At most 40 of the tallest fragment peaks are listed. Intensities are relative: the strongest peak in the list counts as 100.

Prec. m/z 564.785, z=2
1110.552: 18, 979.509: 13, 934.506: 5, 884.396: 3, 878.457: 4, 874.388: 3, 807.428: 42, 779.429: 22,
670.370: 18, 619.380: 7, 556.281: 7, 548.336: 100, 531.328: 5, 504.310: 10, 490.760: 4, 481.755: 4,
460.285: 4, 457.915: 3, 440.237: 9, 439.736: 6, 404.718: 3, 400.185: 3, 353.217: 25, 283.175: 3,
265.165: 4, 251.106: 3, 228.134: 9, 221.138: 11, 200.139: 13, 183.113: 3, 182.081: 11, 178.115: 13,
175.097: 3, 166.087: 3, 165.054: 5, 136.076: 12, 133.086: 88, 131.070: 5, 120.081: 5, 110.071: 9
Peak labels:
y2+ +TM 251.106
b5+ 670.370
b6+ +H 807.428
b7+ +A 878.457
b7++ 439.736
b8+ +T 979.509
a6+ 779.429
imm(H) 110.071
Proposed peptide: VRLWDHATM, good, 95%
Modified residues: none
Elemental formula: C50H77N15O13S
Share of listed intensity explained: 22%
Bond coverage: 4 of 8
Protein match: Serine-threonine kinase receptor-associated protein (STRAP, Q9Y3F4)
Residues: 166-174
Residues whose order the peaks leave open: V1-D5

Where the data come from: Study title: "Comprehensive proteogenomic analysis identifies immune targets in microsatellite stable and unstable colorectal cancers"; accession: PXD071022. The sample comes from Homo sapiens. Sample details: material: primary tumor tissue (colon); clinical group: colorectal adenocarcinoma; extract: HLA class I peptides (W6/32 immunoprecipitation). Data were acquired on peptides that had not been treated with a protease. Instrument for these spectra: Orbitrap Ascend.